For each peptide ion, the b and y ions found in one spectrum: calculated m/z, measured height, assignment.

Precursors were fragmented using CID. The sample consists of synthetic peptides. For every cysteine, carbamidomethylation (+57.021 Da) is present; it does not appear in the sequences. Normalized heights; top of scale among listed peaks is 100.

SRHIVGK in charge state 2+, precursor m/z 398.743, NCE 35
147.113 9 y1+
204.134 37 y2+
244.140 6 b2+
247.645 2 b4++
277.176 1 y5++
297.180 5 b5++
303.203 36 y3+
325.690 4 b6++
355.227 3 y6++
381.199 26 b3+
416.287 5 y4+
494.283 36 b4+
553.346 8 y5+
593.352 100 b5+
650.373 33 b6+
709.447 1 y6+

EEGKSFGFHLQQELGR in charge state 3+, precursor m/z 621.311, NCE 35
175.119 1 y1+
232.140 3 y2+
259.092 1 b2+
266.124 1 b5++
316.114 1 b3+
345.224 9 y3+
365.696 1 y6++
368.169 1 b7++
422.238 4 y7++
441.703 1 b8++
444.209 1 b4+
474.267 9 y4+
490.767 18 y8++
510.233 12 b9++
531.241 2 b5+
564.301 6 y9++
566.775 13 b10++
592.812 25 y10++
602.326 28 y5+
630.804 2 b11++
666.346 26 y11++
678.309 1 b6+
694.833 2 b12++
709.862 100 y12++
730.384 34 y6+
735.331 1 b7+
759.355 5 b13++
773.910 4 y13++
802.421 36 y14++
815.897 3 b14++
843.468 28 y7+
844.407 24 b15++
866.942 2 y15++
882.399 2 b8+
980.527 3 y8+
1019.458 2 b9+
1127.596 1 y9+
1132.542 1 b10+
1184.617 1 y10+
1260.601 1 b11+

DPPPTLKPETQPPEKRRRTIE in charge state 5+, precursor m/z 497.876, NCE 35
148.060 5 y1+
213.087 75 b2+
261.145 1 y2+
310.140 25 b3+
320.202 24 y7+++
362.192 2 y3+
363.216 2 y8+++
375.213 2 b7++
395.567 3 y9+++
407.193 2 b4+
415.751 4 y6++
423.740 8 b8++
427.918 12 y10+++
479.799 45 y7++
488.261 30 b9++
504.286 8 y12+++
518.293 3 y4+
538.785 11 b10++
544.320 6 y8++
552.626 9 b15+++
579.652 100 y14+++
592.847 30 y9++
602.814 12 b11++
604.660 6 b16+++
621.324 18 b6+
622.350 15 y15+++
641.373 31 y10++
651.340 10 b12++
656.694 1 b17+++
674.394 7 y5+
693.727 18 y17+++
705.402 3 y11++
726.078 35 y18+++
742.410 1 b19+++
749.419 4 b7+
755.926 4 y12++
758.429 2 y19+++
764.388 3 b14++
820.447 1 y13++
828.436 1 b15++
830.495 1 y6+
868.974 3 y14++
989.563 1 y16++
1088.614 1 y18++
1204.621 1 b11+

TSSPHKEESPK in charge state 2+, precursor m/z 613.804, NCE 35
189.087 3 b2+
244.166 15 y2+
276.119 2 b3+
319.666 3 b6++
331.198 18 y3+
427.722 75 y7++
460.240 28 y4+
476.248 100 y8++
492.225 19 b9++
519.764 58 y9++
563.280 9 y10++
589.283 54 y5+
638.326 10 b6+
717.378 28 y6+
767.368 19 b7+
854.437 16 y7+
896.411 25 b8+
951.489 30 y8+
983.443 22 b9+
1038.521 5 y9+
1080.496 3 b10+
1125.553 2 y10+

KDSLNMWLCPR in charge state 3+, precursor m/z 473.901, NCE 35
166.084 1 b3++
175.119 11 y1+
216.605 10 y3++
244.129 1 b2+
272.172 13 y2+
273.147 16 y4++
279.648 1 b5++
331.161 5 b3+
345.168 6 b6++
366.187 19 y5++
432.202 80 y3+
438.208 94 b7++
444.245 8 b4+
494.750 29 b8++
545.270 100 y8++
545.286 100 y4+
558.288 17 b5+
574.765 10 b9++
623.291 2 b10++
646.300 6 y10++
689.329 29 b6+
731.366 17 y5+
862.406 1 y6+
875.408 10 b7+
988.492 2 b8+
1148.523 1 b9+

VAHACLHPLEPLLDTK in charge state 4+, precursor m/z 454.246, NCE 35
147.113 1 y1+
171.113 1 b2+
182.097 1 y3++
190.108 1 b4++
238.639 8 y4++
248.160 12 y2+
263.799 1 b7+++
270.123 1 b5++
295.181 1 y5++
296.150 1 b8+++
308.172 1 b3+
333.845 1 b9+++
343.708 21 y6++
363.187 17 y3+
376.859 17 b10+++
379.209 1 b4+
388.220 1 y10+++
395.195 2 b7++
408.229 1 y7++
409.210 11 b11+++
425.915 7 y11+++
443.721 1 b8++
446.904 1 b12+++
476.271 66 y4+
479.259 1 y12+++
484.599 5 b13+++
500.263 5 b9++
513.297 1 y9++
522.941 2 b14+++
539.240 1 b5+
556.624 1 b15+++
564.785 68 b10++
572.303 2 y15+++
589.356 3 y5+
613.311 100 b11++
638.369 1 y11++
652.324 1 b6+
669.853 53 b12++
686.408 6 y6+
718.384 1 y12++
726.395 1 b13++
783.909 1 b14++
789.382 1 b7+
815.451 1 y7+
822.432 1 y14++
886.435 1 b8+
999.519 1 b9+
1128.562 1 b10+

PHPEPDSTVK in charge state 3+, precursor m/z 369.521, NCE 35
123.594 1 y2++
147.113 2 y1+
174.118 1 y3++
231.111 30 b4++
235.119 34 b2+
246.181 2 y2+
275.148 1 y5++
279.637 4 b5++
323.674 100 y6++
332.172 1 b3+
337.151 15 b6++
347.229 8 y3+
380.667 2 b7++
388.195 2 y7++
431.190 4 b8++
434.261 17 y4+
436.722 23 y8++
461.214 43 b4+
505.251 6 y9++
549.288 7 y5+
558.267 1 b5+
646.341 20 y6+
673.294 1 b6+
760.326 1 b7+
861.374 1 b8+